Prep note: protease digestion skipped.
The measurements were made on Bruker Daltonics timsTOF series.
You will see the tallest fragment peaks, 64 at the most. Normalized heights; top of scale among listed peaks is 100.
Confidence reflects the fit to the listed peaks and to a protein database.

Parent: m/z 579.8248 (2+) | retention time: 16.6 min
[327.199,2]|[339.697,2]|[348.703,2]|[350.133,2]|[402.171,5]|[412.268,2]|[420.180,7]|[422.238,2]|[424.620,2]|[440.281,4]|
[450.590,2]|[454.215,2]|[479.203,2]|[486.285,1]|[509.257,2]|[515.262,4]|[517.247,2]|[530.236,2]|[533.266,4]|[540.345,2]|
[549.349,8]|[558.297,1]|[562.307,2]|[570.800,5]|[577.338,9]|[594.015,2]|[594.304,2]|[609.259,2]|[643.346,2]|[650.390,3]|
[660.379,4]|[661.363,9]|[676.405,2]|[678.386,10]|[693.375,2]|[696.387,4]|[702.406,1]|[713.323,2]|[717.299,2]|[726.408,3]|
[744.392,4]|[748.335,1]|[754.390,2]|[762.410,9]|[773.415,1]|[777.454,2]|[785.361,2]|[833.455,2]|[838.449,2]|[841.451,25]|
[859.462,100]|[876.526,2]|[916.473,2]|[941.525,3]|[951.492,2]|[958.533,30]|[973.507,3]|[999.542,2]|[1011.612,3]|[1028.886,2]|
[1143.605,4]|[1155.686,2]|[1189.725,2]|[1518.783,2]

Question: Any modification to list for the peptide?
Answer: No, none to report.

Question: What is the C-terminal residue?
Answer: Tyrosine, Y.

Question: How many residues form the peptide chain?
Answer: 10 residues in total.

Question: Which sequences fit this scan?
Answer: {"TVVPTKLHTY": "99%"}

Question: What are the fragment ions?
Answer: y4 533.266, y5 661.363, y6 762.410, y7 859.462, y8 958.533, b8 876.526, y3-H2O 402.171, y4-H2O 515.262, y5-H2O 643.346, y7-H2O 841.451, int PTK 327.199, int PTKL 440.281, int PTKLH 577.338, int PTKLHT 678.386

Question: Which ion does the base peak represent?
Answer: m/z 859.462 is identified as y7, representing the last 7 residues (PTKLHTY), charge 1+.

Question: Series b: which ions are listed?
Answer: b8.